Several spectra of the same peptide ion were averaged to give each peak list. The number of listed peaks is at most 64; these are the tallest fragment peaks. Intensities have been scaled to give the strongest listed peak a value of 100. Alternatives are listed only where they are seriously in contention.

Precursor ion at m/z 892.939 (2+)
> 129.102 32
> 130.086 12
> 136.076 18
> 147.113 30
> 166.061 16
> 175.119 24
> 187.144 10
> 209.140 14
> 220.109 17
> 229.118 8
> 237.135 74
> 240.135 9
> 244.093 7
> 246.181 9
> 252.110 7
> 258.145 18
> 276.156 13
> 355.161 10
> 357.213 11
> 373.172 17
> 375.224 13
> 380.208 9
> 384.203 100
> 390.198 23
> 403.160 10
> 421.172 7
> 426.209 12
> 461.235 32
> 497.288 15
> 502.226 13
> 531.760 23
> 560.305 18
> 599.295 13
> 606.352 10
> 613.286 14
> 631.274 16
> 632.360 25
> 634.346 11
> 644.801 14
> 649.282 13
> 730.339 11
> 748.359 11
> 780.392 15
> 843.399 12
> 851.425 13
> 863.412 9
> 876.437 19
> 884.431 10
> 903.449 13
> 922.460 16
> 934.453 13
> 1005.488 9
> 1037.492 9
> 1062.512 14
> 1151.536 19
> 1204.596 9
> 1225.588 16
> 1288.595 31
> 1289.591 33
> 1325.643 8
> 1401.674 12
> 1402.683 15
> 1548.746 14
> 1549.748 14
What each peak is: 129.102 -> y1-H2O | 130.086 -> y1-NH3 | 136.076 -> immonium Y | 147.113 -> y1 | 209.140 -> a2 | 237.135 -> b2 | 244.093 -> internal NE | 252.110 -> internal HN | 258.145 -> y2-H2O | 276.156 -> y2 | 373.172 -> y3-NH3 | 384.203 -> b3 | 390.198 -> y3 | 461.235 -> y4 | 497.288 -> b4 | 531.760 -> b10²⁺ | 560.305 -> y5 | 606.352 -> a5 | 613.286 -> b11²⁺ | 634.346 -> b5 | 644.801 -> y12²⁺ | 780.392 -> y7 | 843.399 -> y15²⁺ | 851.425 -> y8 | 863.412 -> b7 | 884.431 -> p-NH3²⁺ | 922.460 -> y9 | 934.453 -> b8 | 1005.488 -> b9 | 1037.492 -> y10 | 1062.512 -> b10 | 1151.536 -> y11 | 1225.588 -> b11 | 1288.595 -> y12 | 1289.591 -> y12+i | 1401.674 -> y13 | 1402.683 -> y13+i | 1548.746 -> y14 | 1549.748 -> y14+i
Peptide: VHFIHNDAAGYVANEK (very high, 99%)
Modifications: none; Formula: C80H117N23O24; Theoretical neutral mass: 1783.8642 Da; Protein match: Uncharacterized protein YjhP (yjhP, P39367); Residues: 88-103

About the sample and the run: The sample was taken from Escherichia coli. Precursors were fragmented using HCD.